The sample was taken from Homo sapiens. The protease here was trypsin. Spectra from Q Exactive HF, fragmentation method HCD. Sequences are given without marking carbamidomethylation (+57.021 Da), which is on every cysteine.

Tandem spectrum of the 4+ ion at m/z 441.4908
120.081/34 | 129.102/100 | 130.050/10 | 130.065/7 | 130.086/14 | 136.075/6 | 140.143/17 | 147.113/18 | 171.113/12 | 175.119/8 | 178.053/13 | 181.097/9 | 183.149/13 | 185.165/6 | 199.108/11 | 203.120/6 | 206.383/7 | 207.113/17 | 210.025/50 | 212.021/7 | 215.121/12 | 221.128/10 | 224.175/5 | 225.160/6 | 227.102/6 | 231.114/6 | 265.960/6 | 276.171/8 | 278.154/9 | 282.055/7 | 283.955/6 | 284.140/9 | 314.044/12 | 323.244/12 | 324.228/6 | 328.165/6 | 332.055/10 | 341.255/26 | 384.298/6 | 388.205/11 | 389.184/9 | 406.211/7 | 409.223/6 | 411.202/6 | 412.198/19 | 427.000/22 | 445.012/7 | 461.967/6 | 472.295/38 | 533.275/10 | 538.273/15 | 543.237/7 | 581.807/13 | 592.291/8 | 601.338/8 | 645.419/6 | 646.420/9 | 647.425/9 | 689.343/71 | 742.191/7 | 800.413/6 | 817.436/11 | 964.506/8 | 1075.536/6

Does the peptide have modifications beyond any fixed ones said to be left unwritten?
No, nothing to report.

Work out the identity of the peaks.
129.102 = y1-H2O, 689.343 = y5, 472.295 = b4, 120.081 = immonium F, 341.255 = b3, 412.198 = int PWQ, 147.113 = y1, 130.086 = y1-NH3, 581.807 = y9^2, 323.244 = b3-H2O, 817.436 = y6, 388.205 = y9^3, 533.275 = y8^2, 278.154 = y2, 389.184 = y3-NH3, 964.506 = y7, 601.338 = b5, 592.291 = y4, 406.211 = y3, 543.237 = int PWQM, 409.223 = y6^2, 324.228 = b3-NH3, 225.160 = b2-NH3, 800.413 = y6-NH3, 224.175 = b2-H2O

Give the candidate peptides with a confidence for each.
{"KLVMEPTFKPWQMK": "very high, 99%"}

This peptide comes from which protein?
Presequence protease, mitochondrial (PITRM1, Q5JRX3), residues 841 to 854.